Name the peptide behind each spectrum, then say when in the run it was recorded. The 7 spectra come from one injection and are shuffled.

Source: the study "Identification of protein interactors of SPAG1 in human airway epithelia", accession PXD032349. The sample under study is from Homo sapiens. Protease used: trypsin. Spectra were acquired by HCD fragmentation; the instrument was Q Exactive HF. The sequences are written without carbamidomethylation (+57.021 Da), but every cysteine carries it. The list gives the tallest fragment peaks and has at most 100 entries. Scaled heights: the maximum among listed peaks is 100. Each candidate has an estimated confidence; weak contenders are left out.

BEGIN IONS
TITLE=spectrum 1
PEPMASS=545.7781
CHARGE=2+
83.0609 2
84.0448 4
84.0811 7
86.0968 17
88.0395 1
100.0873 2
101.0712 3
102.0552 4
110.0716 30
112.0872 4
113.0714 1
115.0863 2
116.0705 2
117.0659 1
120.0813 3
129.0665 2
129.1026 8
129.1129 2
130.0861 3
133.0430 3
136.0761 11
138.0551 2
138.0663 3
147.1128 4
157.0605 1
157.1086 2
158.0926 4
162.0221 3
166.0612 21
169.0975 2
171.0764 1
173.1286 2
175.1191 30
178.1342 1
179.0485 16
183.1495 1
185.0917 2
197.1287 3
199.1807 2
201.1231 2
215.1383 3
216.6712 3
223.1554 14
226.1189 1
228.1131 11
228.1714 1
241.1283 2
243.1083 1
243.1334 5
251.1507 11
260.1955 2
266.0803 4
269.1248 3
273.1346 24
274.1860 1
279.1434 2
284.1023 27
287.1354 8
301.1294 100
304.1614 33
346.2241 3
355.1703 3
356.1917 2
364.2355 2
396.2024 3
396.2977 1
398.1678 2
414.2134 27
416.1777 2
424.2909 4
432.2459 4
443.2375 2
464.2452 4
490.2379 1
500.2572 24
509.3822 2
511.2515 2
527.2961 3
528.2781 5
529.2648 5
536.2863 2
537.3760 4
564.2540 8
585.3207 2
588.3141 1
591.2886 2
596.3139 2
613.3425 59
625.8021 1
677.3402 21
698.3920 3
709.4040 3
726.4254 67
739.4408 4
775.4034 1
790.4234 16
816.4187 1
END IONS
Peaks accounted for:
ion	m/z
y1 +R	175.12
y5	564.25
y6 +I	677.34
y7 +I	790.42
y8^2 +H	464.25
b2 +YH	301.13
b3 +I	414.21
b4 +I	527.30
y1-H2O	157.11
y1-NH3	158.09
y4-CH4SO	443.24
y5-CH4SO	500.26
y6-CH4SO	613.34
y7-CH4SO	726.43
y8-CH4SO^2	432.25
b3-H2O	396.20
a2	273.13
internal GAN	243.11
internal IGAN	356.19
internal HII	364.24
imm(L/I)	86.10
imm(H)	110.07
imm(R-NH3)	112.09
imm(R)	129.11
imm(Y)	136.08
Peptide call: YHIIGANM[Oxidation]R
ID confidence: secure
RT (min): 23.1

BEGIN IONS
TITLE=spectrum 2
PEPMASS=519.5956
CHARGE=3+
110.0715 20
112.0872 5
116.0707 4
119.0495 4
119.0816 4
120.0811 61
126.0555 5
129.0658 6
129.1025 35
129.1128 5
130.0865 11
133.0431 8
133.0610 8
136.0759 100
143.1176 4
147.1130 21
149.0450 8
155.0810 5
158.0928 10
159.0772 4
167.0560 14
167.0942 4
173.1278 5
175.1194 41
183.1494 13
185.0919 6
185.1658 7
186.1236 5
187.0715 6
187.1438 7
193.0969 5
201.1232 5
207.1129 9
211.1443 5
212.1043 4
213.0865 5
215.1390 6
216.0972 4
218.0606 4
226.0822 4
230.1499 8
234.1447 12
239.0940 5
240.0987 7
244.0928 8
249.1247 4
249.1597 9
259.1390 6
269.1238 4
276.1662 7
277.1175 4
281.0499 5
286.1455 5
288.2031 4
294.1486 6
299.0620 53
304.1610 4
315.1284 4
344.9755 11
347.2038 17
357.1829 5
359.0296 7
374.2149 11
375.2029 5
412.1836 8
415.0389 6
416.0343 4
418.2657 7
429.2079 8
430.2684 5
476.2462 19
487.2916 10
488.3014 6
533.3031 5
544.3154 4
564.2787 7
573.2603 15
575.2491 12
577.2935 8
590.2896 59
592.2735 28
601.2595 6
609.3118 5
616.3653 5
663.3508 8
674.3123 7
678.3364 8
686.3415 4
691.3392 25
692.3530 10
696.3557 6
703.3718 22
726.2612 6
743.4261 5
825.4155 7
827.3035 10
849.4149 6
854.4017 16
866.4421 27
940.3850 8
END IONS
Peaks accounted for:
ion	m/z
y1 +R	175.12
y2 +T	276.17
y3 +A	347.20
y4 +E	476.25
y5 +N	590.29
y6 +I	703.37
y7 +Y	866.44
b2 +KG	186.12
b4 +EN	429.21
b5 +Y	592.27
b6 +V	691.34
b7 +Y	854.40
y1-NH3	158.09
y2-NH3	259.14
y5-NH3	573.26
y7-NH3	849.41
b4-NH3	412.18
b5-NH3	575.25
b6-NH3	674.31
a5	564.28
a6	663.35
internal GE-CO	159.08
internal GE	187.07
internal EN-CO	216.10
internal EN-H2O	226.08
internal EN	244.09
internal NEA	315.13
imm(R-NH3)	112.09
imm(R)	129.11
imm(Y)	136.08
Peptide call: KGENYVYINEATR
ID confidence: secure
RT (min): 35.3

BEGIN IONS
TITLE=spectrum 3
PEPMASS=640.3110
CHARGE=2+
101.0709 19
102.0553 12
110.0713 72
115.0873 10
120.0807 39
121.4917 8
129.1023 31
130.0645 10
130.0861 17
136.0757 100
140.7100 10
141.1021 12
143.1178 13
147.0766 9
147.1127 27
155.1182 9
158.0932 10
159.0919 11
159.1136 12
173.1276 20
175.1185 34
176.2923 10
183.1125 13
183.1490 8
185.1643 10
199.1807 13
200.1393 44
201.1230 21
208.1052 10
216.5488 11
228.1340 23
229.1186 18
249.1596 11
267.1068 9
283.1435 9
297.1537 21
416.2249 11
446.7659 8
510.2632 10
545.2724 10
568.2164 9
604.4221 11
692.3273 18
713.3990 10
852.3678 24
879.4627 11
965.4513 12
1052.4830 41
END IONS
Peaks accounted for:
ion	m/z
y1 +R	175.12
y4 +GSP	416.22
y5 +E	545.27
y7 +CF	852.37
y8 +L	965.45
y9 +S	1052.48
b2 +NL	228.13
y1-NH3	158.09
b3-H2O	297.15
a2	200.14
imm(E)	102.06
imm(F)	120.08
Peptide call: NLSLCFEGSPR
ID confidence: secure
RT (min): 57.9

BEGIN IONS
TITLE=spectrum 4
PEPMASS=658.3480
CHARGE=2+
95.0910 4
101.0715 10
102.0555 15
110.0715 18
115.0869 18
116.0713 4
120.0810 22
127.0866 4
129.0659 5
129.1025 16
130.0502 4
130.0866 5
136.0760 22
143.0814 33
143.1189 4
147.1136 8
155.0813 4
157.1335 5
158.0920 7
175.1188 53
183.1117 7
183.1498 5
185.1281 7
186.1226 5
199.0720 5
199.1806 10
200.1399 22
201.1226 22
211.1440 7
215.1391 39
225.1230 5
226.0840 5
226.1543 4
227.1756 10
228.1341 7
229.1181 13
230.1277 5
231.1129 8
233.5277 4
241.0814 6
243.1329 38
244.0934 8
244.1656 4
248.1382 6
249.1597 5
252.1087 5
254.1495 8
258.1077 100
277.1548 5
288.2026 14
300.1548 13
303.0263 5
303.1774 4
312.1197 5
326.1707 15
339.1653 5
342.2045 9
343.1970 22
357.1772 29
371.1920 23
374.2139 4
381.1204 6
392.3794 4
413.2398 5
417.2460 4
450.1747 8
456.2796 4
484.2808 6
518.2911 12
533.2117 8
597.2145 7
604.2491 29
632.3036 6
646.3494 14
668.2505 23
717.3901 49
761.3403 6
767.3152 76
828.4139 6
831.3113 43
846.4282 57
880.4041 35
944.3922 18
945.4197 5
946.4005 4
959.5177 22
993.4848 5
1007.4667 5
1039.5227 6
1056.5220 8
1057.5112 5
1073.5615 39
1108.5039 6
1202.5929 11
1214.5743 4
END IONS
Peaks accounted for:
ion	m/z
y1 +R	175.12
y2 +L	288.20
y3 +E	417.25
y4 +T	518.29
y5 +Q	646.35
y6 +A	717.39
y7 +E	846.43
y8 +L	959.52
y9 +N	1073.56
y10 +E	1202.59
b2 +IE	243.13
b3 +N	357.18
y1-NH3	158.09
y7-H2O	828.41
y9-NH3	1056.52
b2-H2O	225.12
b3-H2O	339.17
a2	215.14
imm(Q)	101.07
imm(E)	102.06
Peptide call: IENLEAQTELR
ID confidence: secure
RT (min): 45.1

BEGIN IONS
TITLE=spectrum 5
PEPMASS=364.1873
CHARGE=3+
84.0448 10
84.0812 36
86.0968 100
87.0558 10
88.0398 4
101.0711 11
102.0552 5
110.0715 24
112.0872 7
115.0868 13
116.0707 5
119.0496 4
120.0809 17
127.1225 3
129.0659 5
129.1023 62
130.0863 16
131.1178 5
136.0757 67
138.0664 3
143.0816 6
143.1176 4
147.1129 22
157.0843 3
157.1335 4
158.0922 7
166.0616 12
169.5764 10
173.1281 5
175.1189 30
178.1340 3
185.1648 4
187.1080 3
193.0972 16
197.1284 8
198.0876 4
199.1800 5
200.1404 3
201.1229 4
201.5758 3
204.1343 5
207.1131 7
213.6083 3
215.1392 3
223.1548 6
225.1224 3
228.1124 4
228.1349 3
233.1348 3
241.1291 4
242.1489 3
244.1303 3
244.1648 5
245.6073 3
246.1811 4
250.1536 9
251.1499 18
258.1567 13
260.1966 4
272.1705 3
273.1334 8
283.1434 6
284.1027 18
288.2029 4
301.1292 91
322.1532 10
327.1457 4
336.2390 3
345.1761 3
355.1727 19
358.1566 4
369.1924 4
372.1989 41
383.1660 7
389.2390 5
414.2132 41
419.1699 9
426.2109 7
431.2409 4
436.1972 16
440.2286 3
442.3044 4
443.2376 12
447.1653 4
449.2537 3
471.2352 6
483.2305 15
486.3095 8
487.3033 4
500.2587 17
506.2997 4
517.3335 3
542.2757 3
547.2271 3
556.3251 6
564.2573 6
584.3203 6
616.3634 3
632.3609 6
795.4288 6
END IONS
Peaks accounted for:
ion	m/z
y1 +R	175.12
y2 +M[Oxidation]	322.15
y3 +N	436.20
y5 +GA	564.26
b2 +YH	301.13
b3 +I	414.21
b5 +IG	584.32
y1-NH3	158.09
y2-CH4SO	258.16
y3-CH4SO	372.20
y3-NH3	419.17
y4-CH4SO	443.24
y4-NH3^2	245.61
y5-CH4SO	500.26
y5-NH3	547.23
a2	273.13
a5	556.33
internal IGA	242.15
imm(L/I)	86.10
imm(N)	87.06
imm(H)	110.07
imm(R-NH3)	112.09
imm(Y)	136.08
Peptide call: YHIIGANM[Oxidation]R
ID confidence: secure
RT (min): 23.0

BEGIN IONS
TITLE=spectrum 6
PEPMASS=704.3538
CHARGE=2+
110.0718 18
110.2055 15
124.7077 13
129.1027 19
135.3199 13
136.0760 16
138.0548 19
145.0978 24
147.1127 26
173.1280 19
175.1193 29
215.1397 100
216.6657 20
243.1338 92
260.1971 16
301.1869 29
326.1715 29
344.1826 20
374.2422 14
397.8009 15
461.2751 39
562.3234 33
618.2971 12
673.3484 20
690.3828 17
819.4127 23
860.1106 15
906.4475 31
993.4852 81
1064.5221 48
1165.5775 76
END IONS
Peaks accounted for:
ion	m/z
y1 +K	147.11
y2 +L	260.20
y3 +N	374.24
y4 +S	461.28
y5 +T	562.32
y6 +Q	690.38
y7 +E	819.41
y8 +S	906.45
y9 +S	993.49
y10 +A	1064.52
y11 +T	1165.58
b2 +IE	243.13
b3 +T	344.18
y1-H2O	129.10
y6-NH3	673.35
b3-H2O	326.17
a2	215.14
Peptide call: IETASSEQTSNLK
ID confidence: secure
RT (min): 22.9

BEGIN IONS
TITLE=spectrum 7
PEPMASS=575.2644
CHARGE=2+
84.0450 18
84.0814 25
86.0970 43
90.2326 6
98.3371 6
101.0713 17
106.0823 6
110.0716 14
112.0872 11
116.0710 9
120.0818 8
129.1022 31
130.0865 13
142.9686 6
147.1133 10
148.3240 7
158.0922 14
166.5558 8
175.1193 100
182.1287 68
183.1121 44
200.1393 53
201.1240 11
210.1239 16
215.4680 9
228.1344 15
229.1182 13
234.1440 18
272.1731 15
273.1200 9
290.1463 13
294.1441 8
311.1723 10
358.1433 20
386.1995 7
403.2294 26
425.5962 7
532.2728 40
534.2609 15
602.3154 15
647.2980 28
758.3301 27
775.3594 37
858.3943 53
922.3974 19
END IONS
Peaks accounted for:
ion	m/z
y1 +R	175.12
y2 +D	290.15
y3 +L	403.23
y4 +E	532.27
y5 +D	647.30
y6 +Q	775.36
y7 +M[Oxidation]	922.40
b2 +QV	228.13
y1-NH3	158.09
y2-NH3	273.12
y3-NH3	386.20
y6-NH3	758.33
y7-CH4SO	858.39
b2-H2O	210.12
b3-CH4SO	311.17
b3-NH3	358.14
a1	101.07
a2	200.14
internal LD-CO	201.12
internal LD	229.12
imm(E-H2O)	84.05
imm(L/I)	86.10
imm(R-NH3)	112.09
Peptide call: QVM[Oxidation]QDELDR
ID confidence: secure
RT (min): 19.8